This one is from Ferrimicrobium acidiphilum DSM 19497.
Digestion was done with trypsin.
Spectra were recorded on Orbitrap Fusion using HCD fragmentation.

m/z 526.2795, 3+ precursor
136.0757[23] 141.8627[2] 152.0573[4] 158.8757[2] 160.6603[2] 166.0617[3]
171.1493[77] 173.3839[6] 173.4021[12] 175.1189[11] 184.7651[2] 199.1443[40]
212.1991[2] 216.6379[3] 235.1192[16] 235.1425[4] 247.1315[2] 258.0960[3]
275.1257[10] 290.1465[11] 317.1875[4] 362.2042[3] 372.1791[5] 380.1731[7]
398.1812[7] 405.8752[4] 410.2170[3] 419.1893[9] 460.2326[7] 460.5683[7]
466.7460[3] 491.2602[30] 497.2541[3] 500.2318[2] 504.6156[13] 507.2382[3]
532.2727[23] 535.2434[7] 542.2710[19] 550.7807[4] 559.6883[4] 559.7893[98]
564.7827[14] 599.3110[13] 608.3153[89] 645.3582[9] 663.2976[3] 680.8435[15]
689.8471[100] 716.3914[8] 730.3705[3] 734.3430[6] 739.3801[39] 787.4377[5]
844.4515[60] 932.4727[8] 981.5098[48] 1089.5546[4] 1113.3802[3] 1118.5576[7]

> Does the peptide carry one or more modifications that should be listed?
No, there is none to report.

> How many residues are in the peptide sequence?
Length: 14 residues.

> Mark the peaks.
689.8471 -> y12^2; 559.7893 -> y10^2; 608.3153 -> y11^2; 171.1493 -> a2; 844.4515 -> y8; 981.5098 -> y9; 199.1443 -> b2; 739.3801 -> y13^2; 491.2602 -> y9^2; 136.0757 -> immonium Y; 532.2727 -> y4; 235.1192 -> int(PH); 680.8435 -> y12-H2O^2; 599.3110 -> y11-H2O^2; 175.1189 -> y1; 290.1465 -> y2; 275.1257 -> int(HH); 419.1893 -> y3; 645.3582 -> y5; 932.4727 -> b9; 716.3914 -> y6; 460.5683 -> y12^3+i; 460.2326 -> y12^3; 535.2434 -> int(YPHH); 398.1812 -> int(YPH); 372.1791 -> int(PHH); 787.4377 -> y7; 550.7807 -> y10-H2O^2; 466.7460 -> b9^2; 362.2042 -> b3; 730.3705 -> y13-H2O^2; 497.2541 -> int(VYPH); 247.1315 -> int(HH-CO)

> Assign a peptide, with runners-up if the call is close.
VVYPHHGAAIIEDR
Certainty: near certain